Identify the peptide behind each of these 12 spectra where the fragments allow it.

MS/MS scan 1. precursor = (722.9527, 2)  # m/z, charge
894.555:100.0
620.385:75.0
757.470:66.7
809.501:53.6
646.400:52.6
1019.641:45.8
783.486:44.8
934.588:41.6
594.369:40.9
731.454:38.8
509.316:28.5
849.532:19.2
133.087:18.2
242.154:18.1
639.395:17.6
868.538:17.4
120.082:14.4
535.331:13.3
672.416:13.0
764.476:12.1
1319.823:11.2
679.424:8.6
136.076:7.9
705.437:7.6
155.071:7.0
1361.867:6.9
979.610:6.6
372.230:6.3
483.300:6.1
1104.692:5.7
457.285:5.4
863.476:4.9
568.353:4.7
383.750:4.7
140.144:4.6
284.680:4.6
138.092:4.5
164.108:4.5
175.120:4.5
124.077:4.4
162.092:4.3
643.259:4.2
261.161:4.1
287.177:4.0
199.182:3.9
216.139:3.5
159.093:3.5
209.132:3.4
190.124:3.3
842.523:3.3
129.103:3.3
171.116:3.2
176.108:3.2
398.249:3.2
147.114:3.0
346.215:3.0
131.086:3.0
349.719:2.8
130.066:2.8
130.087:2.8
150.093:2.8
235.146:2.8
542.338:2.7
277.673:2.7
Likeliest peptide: none found
Precursor neutral mass: 1443.891 Da

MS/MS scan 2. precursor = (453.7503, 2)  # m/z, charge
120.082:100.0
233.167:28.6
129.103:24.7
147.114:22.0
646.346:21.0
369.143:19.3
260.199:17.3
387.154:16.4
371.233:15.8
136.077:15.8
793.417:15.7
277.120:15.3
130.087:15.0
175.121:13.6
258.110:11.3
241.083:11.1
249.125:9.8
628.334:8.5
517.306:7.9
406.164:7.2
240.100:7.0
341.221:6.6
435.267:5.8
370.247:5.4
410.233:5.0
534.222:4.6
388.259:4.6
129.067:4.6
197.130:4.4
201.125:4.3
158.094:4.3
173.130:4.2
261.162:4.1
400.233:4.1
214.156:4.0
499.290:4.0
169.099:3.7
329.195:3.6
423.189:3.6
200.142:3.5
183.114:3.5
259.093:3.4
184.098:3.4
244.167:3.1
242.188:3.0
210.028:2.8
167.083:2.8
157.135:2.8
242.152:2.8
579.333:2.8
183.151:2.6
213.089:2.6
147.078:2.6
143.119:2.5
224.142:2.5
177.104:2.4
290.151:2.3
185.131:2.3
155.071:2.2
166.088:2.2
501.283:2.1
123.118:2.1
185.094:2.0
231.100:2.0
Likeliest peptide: LFEEQLK, 95%
Calculated monoisotopic mass: 905.4858 Da
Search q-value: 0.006
Precursor neutral mass: 905.486 Da
Stretches of unproven order: none
Annotated peaks: {"Imm-F": 120.082, "y1-18": 129.103, "y1-17": 130.087, "y1": 147.114, "internal-QL-28": 214.156, "internal-EE-28": 231.100, "a2": 233.167, "internal-EQ-18": 240.100, "internal-EE-18": 241.083, "internal-QL": 242.152, "y2-18": 242.188, "internal-FE-28": 249.125, "internal-EQ": 258.110, "internal-EE": 259.093, "y2": 260.199, "b2": 261.162, "internal-FE": 277.120, "internal-EEQ-18": 369.143, "y3-18": 370.247, "y3-17": 371.233, "internal-EEQ": 387.154, "y3": 388.259, "internal-FEE": 406.164, "y4-18": 499.290, "y4": 517.306, "internal-FEEQ": 534.222, "y5-18": 628.334, "y5": 646.346, "y6": 793.417}

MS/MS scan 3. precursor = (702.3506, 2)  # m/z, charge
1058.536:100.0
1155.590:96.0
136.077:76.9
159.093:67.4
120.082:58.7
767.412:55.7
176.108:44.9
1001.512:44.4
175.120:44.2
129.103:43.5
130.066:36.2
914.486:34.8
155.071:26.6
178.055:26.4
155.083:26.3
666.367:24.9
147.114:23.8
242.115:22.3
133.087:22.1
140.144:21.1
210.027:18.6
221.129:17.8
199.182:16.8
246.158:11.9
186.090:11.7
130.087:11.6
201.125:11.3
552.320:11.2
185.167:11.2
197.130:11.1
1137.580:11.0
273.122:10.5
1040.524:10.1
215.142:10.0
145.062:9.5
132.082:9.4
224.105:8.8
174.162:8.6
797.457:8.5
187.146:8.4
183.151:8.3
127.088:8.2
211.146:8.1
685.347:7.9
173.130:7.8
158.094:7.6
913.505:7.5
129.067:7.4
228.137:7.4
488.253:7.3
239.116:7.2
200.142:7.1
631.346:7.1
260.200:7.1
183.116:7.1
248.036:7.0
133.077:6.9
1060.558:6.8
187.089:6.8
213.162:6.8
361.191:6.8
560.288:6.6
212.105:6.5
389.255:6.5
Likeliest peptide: no confident match
Precursor neutral mass: 1402.687 Da

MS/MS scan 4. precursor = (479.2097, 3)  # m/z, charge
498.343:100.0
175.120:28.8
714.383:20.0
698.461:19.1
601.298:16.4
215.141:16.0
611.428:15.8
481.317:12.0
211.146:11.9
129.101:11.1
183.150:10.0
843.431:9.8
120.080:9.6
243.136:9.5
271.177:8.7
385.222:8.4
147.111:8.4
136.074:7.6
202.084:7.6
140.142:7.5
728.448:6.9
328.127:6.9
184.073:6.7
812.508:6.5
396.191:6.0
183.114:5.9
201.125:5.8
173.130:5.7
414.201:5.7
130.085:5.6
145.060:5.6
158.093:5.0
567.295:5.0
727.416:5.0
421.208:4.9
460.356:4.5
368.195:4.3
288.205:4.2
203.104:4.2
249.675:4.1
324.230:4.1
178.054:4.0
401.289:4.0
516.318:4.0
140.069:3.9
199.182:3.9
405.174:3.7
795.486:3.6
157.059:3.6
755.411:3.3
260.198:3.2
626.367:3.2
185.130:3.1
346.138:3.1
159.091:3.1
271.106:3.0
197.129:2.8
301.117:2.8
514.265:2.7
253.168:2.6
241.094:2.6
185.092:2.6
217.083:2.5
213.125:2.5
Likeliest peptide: not identified
Precursor neutral mass: 1434.607 Da

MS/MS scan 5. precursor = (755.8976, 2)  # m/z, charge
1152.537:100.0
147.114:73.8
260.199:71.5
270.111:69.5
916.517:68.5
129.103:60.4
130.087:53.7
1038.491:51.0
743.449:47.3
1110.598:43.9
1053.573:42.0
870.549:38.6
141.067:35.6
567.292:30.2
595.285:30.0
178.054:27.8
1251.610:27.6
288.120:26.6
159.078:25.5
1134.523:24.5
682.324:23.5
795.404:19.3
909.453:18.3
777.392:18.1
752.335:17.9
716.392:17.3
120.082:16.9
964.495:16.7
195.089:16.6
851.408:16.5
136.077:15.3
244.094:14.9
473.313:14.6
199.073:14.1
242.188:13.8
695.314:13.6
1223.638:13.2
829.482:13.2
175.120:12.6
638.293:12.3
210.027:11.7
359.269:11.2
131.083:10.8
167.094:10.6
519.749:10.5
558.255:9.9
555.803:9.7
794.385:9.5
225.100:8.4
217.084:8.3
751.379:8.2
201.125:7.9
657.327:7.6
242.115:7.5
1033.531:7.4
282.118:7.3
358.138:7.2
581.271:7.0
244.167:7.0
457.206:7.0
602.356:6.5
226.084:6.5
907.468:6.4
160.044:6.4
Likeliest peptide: ASELGHSLNENVLK, 90%
Calculated monoisotopic mass: 1509.7787 Da
Precursor neutral mass: 1509.781 Da
Stretches of unproven order: A1-S2
Annotated peaks: {"y1-18": 129.103, "y1-17": 130.087, "a2": 131.083, "b2-18": 141.067, "y1": 147.114, "b2": 159.078, "internal-GH-28": 167.094, "internal-GH": 195.089, "internal-SE-18": 199.073, "internal-SL": 201.125, "internal-SE": 217.084, "internal-HS": 225.100, "internal-NE-18": 226.084, "y2-18": 242.188, "internal-NE": 244.094, "y2": 260.199, "b3-18": 270.111, "b3": 288.120, "internal-NEN": 358.138, "y3": 359.269, "internal-NENV": 457.206, "y4": 473.313, "b10(2+)": 519.749, "y10(2+)": 555.803, "a6": 567.292, "b6": 595.285, "y5": 602.356, "b7": 682.324, "y6": 716.392, "b8-18": 777.392, "b8": 795.404, "y7": 829.482, "b9": 909.453, "y8": 916.517, "b10": 1038.491, "y9": 1053.573, "y10": 1110.598, "b11-18": 1134.523, "b11": 1152.537, "b12": 1251.610}

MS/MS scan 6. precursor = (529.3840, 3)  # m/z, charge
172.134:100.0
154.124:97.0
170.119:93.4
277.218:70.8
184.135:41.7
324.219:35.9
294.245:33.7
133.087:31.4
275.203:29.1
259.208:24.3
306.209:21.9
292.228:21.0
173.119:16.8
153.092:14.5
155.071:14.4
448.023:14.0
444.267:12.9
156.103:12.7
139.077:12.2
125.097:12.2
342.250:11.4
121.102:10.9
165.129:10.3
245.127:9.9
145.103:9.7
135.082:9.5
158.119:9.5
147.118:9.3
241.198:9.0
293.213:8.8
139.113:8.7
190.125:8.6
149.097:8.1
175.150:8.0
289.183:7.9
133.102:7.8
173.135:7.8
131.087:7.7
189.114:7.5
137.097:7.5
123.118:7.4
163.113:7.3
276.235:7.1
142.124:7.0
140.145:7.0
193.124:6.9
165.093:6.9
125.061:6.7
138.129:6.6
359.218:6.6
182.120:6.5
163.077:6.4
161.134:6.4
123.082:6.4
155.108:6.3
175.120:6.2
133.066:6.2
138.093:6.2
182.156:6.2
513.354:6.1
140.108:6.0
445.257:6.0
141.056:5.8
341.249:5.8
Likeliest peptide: no confident match
Precursor neutral mass: 1585.130 Da

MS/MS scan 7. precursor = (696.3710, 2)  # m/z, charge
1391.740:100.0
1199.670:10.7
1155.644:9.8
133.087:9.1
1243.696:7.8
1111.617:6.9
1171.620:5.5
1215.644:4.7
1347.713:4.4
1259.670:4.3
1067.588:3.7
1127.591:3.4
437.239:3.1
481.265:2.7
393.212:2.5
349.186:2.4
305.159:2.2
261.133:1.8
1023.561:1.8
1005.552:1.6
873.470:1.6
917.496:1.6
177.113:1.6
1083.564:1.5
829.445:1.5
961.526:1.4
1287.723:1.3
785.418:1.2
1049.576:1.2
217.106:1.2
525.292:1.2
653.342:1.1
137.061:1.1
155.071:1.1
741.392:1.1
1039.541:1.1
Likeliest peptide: not identified
Precursor neutral mass: 1390.727 Da

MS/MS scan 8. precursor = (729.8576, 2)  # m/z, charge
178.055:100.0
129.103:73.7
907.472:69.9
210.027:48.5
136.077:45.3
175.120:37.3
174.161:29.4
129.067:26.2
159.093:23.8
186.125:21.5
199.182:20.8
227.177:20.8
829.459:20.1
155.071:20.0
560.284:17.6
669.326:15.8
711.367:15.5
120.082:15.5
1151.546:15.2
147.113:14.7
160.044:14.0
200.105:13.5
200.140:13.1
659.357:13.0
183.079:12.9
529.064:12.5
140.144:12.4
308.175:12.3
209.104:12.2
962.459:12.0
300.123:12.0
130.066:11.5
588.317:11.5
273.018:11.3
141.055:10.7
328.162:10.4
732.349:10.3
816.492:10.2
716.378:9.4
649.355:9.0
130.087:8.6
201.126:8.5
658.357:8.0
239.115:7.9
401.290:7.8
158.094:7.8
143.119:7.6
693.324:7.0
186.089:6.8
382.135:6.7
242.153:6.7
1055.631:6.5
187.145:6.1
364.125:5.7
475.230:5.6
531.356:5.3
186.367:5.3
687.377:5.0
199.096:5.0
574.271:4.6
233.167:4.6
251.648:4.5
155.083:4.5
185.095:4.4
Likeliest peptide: VAHEDPMYDIIR, 40%
Precursor neutral mass: 1457.701 Da
Annotated peaks: {"Imm-Y": 136.077, "a2": 143.119, "y1-17": 158.094, "y1": 175.120, "b3": 308.175, "y3": 401.290, "y7": 907.472, "y9": 1151.546}

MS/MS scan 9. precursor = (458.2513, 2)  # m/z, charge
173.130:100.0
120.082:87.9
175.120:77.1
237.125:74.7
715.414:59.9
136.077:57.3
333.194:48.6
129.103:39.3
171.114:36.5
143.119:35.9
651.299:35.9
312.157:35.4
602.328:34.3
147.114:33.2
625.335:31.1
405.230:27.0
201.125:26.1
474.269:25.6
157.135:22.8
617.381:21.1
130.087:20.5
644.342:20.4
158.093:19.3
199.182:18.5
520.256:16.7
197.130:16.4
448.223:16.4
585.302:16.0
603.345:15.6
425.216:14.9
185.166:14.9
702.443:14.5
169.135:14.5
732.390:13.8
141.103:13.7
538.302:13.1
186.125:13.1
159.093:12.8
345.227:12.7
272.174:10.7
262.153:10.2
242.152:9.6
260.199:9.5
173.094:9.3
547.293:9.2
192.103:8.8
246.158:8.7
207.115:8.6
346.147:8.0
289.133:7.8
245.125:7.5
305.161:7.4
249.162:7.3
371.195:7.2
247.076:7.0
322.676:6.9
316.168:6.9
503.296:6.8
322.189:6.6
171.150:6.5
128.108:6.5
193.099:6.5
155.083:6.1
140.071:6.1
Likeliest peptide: VATPVDWK, 95%
Calculated monoisotopic mass: 914.4862 Da
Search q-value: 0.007
Precursor neutral mass: 914.488 Da
Stretches of unproven order: V1-A2
Annotated peaks: {"y1-18": 129.103, "y1-17": 130.087, "a2": 143.119, "y1": 147.114, "Imm-W": 159.093, "b2": 171.114, "y2-17": 316.168, "y5(2+)": 322.676, "y2": 333.194, "y3": 448.223, "y4": 547.293, "y5": 644.342}

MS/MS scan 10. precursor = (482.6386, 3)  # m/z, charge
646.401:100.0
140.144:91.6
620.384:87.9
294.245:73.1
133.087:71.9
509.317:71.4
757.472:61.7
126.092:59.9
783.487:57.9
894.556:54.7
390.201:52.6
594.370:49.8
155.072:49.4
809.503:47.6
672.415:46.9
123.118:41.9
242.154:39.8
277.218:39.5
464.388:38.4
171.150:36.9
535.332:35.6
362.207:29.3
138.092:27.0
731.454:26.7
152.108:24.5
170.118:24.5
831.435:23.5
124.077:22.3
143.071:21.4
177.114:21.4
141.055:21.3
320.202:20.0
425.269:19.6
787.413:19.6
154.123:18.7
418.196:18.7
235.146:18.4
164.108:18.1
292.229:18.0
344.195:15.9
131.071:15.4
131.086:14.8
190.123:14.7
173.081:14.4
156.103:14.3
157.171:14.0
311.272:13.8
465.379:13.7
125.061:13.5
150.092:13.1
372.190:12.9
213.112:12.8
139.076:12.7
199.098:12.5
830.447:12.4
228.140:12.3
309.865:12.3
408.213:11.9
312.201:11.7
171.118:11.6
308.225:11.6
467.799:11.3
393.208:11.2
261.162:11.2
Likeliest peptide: VFRALKAISVVSR, 50%
Precursor neutral mass: 1444.894 Da
Annotated peaks: {"y3-17": 344.195, "y7": 731.454}

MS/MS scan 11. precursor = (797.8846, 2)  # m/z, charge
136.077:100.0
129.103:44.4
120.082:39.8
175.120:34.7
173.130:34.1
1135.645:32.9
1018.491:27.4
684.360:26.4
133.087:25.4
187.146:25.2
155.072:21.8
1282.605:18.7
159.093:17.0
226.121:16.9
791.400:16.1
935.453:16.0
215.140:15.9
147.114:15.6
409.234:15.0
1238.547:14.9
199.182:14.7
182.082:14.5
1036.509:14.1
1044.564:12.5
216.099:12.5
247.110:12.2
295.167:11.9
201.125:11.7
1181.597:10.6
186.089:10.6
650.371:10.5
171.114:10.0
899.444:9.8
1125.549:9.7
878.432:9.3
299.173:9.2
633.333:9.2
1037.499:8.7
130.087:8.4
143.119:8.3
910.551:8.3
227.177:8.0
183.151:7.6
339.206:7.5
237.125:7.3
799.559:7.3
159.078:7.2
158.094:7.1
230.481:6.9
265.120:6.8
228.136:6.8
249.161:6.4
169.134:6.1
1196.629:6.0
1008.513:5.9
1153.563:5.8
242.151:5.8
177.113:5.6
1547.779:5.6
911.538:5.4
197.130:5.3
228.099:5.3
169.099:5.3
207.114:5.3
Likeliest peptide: no confident match
Precursor neutral mass: 1593.755 Da

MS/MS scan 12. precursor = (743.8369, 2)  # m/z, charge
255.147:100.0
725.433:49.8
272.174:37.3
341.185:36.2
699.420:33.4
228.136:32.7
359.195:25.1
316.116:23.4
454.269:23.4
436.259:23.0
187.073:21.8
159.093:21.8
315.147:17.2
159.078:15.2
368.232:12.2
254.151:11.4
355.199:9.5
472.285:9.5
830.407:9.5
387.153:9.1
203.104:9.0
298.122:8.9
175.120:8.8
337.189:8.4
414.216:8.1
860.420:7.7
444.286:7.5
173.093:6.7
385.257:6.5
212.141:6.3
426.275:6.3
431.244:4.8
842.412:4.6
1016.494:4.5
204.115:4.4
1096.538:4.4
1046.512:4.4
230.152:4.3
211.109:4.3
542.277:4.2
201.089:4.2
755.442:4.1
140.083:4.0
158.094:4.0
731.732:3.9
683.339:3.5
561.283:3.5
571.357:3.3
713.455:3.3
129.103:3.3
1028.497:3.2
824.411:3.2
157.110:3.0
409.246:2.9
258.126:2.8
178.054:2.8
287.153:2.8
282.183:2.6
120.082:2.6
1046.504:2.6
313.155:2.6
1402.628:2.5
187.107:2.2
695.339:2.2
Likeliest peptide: no peptide assigned
Precursor neutral mass: 1485.659 Da

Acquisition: Source species: Homo sapiens. Proteins were subjected to digestion with trypsin. These spectra were measured on Q Exactive. These are deconvoluted peaks, so an ion of higher charge, the precursor included, can appear at its 1+ m/z.